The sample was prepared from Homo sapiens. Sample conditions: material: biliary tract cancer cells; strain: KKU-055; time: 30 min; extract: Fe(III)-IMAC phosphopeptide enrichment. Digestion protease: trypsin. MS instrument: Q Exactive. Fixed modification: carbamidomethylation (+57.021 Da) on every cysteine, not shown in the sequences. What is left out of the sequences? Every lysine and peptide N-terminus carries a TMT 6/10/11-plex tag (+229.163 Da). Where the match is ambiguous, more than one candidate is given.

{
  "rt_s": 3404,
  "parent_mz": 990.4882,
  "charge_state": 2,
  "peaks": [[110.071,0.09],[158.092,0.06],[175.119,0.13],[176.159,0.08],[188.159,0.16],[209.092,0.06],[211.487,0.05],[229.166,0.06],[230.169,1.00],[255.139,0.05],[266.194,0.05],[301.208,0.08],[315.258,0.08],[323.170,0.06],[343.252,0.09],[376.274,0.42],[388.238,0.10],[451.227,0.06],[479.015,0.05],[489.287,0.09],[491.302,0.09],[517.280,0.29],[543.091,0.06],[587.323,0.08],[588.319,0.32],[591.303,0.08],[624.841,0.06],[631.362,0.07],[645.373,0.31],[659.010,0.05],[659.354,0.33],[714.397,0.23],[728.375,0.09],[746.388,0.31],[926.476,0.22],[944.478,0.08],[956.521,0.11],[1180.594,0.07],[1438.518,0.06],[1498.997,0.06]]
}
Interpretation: ASEAASPLPDS[+79.9663]PGDK, 0.99
Calculated monoisotopic mass: 1978.9654 Da
Share of listed intensity explained: 70%
Backbone bonds with an ion: 10 of 14
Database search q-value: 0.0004
Species: Homo sapiens
Observed mass: 1978.962 Da
Stretches of unproven order: P7-L8, P9-S11, P12-G13
Annotated peaks:
intact tag 230.169
y1 376.274
b5 659.354
b4 588.319
y4 645.373
b6 746.388
b3 517.280
y5-H3PO4 714.397
y7-H3PO4 926.476
b8 956.521
b2 388.238
a3 489.287
y2 491.302
b6-H2O 728.375
b1 301.208
a5 631.362